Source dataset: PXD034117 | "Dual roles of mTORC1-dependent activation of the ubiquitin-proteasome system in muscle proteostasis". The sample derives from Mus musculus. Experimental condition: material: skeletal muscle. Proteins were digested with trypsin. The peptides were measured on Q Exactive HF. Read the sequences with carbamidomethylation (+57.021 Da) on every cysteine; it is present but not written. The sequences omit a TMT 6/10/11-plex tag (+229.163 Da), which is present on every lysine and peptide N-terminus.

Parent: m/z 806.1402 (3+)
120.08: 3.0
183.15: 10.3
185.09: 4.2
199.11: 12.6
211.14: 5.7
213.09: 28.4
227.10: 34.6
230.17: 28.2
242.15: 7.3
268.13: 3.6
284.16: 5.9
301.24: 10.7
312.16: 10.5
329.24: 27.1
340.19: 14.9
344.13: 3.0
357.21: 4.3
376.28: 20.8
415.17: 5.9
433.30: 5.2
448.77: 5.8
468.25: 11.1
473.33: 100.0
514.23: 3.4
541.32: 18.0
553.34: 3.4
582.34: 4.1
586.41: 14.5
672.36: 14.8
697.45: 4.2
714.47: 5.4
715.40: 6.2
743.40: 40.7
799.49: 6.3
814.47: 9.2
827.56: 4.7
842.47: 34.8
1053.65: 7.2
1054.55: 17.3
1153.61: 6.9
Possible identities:
  VPDMAVPDVPLPELQLPK 99%
Elemental formula: C106[13C]8H188N22[15N]2O30S
Theoretical neutral mass: 2415.3853 Da
Precursor mass error: +5.6 ppm
Matched intensity: 93%
Bonds covered: 13 of 17
Protein: Periaxin (Prx, O55103)
Organism: Mus musculus
Observed mass: 2415.399 Da
Order taken from the database: P2-D3, P7-D8, P10-L11, P12-E13
Assigned peaks: 183.15 (internal PL-CO); 185.09 (internal PD-CO); 199.11 (internal PE-CO); 211.14 (internal PL); 213.09 (internal PD); 227.10 (internal PE); 230.17 (tag ion); 242.15 (internal LQ); 301.24 (a1); 312.16 (internal VPD); 329.24 (b1); 340.19 (internal LPE); 344.13 (internal PDM); 376.28 (y1); 415.17 (internal PDMA); 468.25 (internal PELQ); 473.33 (y2); 514.23 (internal PDMAV); 541.32 (b3); 586.41 (y3); 672.36 (b4); 697.45 (y4-NH3); 714.47 (y4); 715.40 (a5); 743.40 (b5); 814.47 (a6); 827.56 (y5); 842.47 (b6); 1053.65 (y7); 1054.55 (b8); 1153.61 (b9)